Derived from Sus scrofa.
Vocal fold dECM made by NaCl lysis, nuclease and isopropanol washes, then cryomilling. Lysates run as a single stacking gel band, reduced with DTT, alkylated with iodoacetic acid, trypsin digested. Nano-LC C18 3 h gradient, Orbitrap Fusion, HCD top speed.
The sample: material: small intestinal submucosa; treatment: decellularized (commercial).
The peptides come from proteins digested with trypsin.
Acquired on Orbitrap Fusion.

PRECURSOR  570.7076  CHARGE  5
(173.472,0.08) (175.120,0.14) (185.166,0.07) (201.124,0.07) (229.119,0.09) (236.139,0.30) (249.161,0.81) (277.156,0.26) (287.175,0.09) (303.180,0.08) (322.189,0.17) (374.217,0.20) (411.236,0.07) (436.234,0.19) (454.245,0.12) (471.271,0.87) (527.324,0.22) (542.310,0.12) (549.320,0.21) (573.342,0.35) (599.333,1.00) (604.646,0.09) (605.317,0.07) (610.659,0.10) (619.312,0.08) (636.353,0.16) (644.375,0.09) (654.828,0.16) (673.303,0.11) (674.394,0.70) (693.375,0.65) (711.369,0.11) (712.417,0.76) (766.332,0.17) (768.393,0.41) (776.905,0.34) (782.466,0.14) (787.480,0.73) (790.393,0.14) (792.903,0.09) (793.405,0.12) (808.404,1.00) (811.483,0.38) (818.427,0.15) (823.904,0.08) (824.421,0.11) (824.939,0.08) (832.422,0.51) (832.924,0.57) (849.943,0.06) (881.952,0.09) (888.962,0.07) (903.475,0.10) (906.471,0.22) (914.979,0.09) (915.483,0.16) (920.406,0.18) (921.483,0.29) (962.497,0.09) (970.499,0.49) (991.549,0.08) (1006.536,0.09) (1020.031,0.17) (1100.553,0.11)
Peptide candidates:
1. YLN[+0.9840]SFSHVGTGIVHAINQVVLGAPAGAR - fair, 65%
2. YLNSFSHVGTGIVHAIN[+0.9840]QVVLGAPAGAR - speculative, 10%
Labelled peaks (first sequence): y(1) = 175.120, y(5)^2 = 236.139, a(2) = 249.161, b(2) = 277.156, y(3) = 303.180, int(HAI) = 322.189, y(4) = 374.217, int(HAIN) = 436.234, y(5)-17 = 454.245, y(5) = 471.271, y(6) = 542.310, y(7) = 599.333, b(17)^3 = 604.646, y(8) = 712.417, b(15)^2 = 792.903, b(15)^2 M+1 = 793.405, y(9) = 811.483, b(17)^2 = 906.471, b(18)^2 = 970.499, b(19)^2 = 1020.031